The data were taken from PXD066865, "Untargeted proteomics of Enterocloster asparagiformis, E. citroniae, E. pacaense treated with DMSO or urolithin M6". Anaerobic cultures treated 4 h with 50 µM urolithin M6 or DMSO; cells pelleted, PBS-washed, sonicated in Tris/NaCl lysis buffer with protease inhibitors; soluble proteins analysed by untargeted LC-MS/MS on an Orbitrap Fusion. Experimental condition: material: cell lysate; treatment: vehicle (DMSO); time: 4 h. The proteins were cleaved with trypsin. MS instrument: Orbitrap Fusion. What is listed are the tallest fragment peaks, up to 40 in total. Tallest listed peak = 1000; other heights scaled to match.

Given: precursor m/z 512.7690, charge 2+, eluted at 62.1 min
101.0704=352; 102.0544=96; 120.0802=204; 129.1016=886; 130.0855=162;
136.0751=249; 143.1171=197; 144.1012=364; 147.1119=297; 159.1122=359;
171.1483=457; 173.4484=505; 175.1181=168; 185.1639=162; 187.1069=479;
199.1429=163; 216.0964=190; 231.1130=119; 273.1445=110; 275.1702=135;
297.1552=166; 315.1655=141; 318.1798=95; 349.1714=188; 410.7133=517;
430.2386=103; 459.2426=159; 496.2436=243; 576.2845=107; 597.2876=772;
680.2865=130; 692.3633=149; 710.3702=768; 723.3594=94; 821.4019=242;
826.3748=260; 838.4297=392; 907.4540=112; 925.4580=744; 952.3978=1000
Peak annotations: [(101.0704, "imm(Q)"), (120.0802, "imm(F)"), (129.1016, "y1-H2O+"), (130.0855, "y1-NH3+"), (147.1119, "y1+"), (159.1122, "a2+"), (187.1069, "b2+"), (216.0964, "internal SQ"), (297.1552, "b3-H2O+"), (315.1655, "b3+"), (349.1714, "y3+"), (410.7133, "y7-H2O++"), (496.2436, "y4+"), (597.2876, "y5+"), (692.3633, "y6-H2O+"), (710.3702, "y6+"), (821.4019, "y7-NH3+"), (838.4297, "y7+"), (907.4540, "y8-H2O+"), (925.4580, "y8+")]
Interpretation: VSQITFSDK (99%)
Modifications: none
Monoisotopic mass: 1023.5237 Da
Matched intensity: 61%
Bonds covered: 7 of 8
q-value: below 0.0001
Protein: Lon protease (lon, A0A3E2VFF3)
Residues: 517-525
Order not fixed by the main ion series: S7-D8